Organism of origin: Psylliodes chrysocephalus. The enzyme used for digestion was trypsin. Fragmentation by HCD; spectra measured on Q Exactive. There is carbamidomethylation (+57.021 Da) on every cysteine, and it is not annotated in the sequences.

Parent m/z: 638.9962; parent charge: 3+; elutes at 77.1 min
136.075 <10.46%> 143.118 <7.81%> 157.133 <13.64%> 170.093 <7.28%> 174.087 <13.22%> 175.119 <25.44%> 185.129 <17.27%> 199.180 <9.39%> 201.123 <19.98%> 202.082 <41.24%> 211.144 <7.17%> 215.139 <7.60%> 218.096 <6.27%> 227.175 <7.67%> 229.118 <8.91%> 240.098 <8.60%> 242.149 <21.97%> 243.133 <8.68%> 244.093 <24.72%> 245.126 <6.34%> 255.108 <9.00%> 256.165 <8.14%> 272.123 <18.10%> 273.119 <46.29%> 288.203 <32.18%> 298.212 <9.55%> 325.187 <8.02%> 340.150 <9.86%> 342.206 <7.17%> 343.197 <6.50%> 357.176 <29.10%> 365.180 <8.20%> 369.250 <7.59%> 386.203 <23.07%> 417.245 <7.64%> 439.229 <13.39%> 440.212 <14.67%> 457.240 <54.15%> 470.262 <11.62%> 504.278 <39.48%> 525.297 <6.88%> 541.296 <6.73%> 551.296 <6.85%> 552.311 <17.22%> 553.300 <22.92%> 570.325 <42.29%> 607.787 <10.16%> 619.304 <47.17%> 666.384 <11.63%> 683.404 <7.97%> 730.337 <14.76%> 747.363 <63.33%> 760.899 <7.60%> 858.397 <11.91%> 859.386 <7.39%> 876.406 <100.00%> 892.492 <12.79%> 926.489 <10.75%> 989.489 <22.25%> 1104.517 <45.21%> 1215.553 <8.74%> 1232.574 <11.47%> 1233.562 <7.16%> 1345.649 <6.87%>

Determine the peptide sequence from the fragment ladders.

From precursor m/z 638.9962 and charge 3+, the neutral mass comes to 1913.967 Da.

y series, read from the C-terminus, starting from water plus a proton (19.018):
y1 175.119: +156.101 = R
y2 288.203: +113.084 = L/I
y3 417.245: +129.042 = E
y4 504.278: +87.033 = S
y5 619.304: +115.026 = D
y6 747.363: +128.059 = Q
y7 876.406: +129.043 = maybe E
y8 989.489: +113.083 = L/I
y9 1104.517: +115.028 = D
y10 1232.574: +128.057 = Q
y11 1345.649: +113.075 = L/I
Mass difference, last y ion to MH+: 569.33 = an open gap

The b ions, taken from the N-terminus, build up from a proton (1.007):
b2 202.082: +201.075 = a gap that may be N + S (this step gives no order)
b3 273.119: +71.037 = A
b4 386.203: +113.084 = L/I
b5 457.240: +71.037 = A
b6 570.325: +113.085 = L/I
b7 683.404: +113.079 = L/I
b9 926.489: +243.085 = a gap that may be D + Q, or E + N, or G + W (this step gives no order)

These singly charged ions give only part of the sequence: <gap 201.075>ALALLQDL<gap 129.043>QDSELR. L is written for L/I.

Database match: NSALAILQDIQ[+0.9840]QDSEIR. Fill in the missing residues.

Gap 201.075 -> NS (201.075)
Gap 129.043 -> Q[+0.9840] (129.043)
Peptide mass: 1913.969 Da (calculated).

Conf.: 0.98
Peak identities:
157.133 → AL-CO internal
174.087 → a2
175.119 → y1
185.129 → AL internal
199.180 → IL-CO internal
201.123 → DI-CO internal
202.082 → b2
215.139 → IQ[+0.9840]-CO internal
227.175 → IL internal
229.118 → DI internal
242.149 → LQ internal
243.133 → IQ[+0.9840] internal
244.093 → QD internal
245.126 → a3
255.108 → b3-H2O
256.165 → ALA internal
273.119 → b3
288.203 → y2
298.212 → LAI internal
343.197 → SALA internal
357.176 → LQD internal
365.180 → y6-H2O^2
369.250 → ALAI internal
386.203 → b4
417.245 → y3
439.229 → b5-H2O
440.212 → b5-NH3
457.240 → b5
470.262 → ILQD internal
504.278 → y4
552.311 → b6-H2O
553.300 → b6-NH3
570.325 → b6
607.787 → y10-H2O^2
619.304 → y5
666.384 → b7-NH3
683.404 → b7
730.337 → y6-NH3
747.363 → y6
858.397 → y7-H2O
859.386 → y7-NH3
876.406 → y7
926.489 → b9
989.489 → y8
1104.517 → y9
1215.553 → y10-NH3
1232.574 → y10
1345.649 → y11